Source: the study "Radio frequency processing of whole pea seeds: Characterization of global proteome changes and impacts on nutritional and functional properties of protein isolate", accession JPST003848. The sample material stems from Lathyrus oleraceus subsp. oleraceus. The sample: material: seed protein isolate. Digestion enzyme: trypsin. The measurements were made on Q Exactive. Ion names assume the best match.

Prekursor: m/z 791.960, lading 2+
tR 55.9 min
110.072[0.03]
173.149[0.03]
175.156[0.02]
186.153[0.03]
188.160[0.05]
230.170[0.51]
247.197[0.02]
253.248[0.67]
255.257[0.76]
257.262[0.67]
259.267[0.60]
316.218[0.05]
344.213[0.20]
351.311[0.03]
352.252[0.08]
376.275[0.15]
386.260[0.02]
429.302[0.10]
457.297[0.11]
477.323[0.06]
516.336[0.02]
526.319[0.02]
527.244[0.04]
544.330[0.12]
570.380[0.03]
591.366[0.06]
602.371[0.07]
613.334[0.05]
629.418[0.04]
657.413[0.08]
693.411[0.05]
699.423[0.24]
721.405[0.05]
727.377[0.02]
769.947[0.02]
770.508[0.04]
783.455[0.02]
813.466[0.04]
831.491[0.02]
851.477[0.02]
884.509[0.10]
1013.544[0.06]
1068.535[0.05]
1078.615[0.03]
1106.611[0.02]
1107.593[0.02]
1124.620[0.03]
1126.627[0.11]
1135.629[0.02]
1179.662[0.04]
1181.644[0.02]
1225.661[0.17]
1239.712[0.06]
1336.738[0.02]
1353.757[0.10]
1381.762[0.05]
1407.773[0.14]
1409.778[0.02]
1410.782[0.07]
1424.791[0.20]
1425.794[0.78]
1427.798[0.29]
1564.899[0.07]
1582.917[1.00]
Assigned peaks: -
Best match: unidentified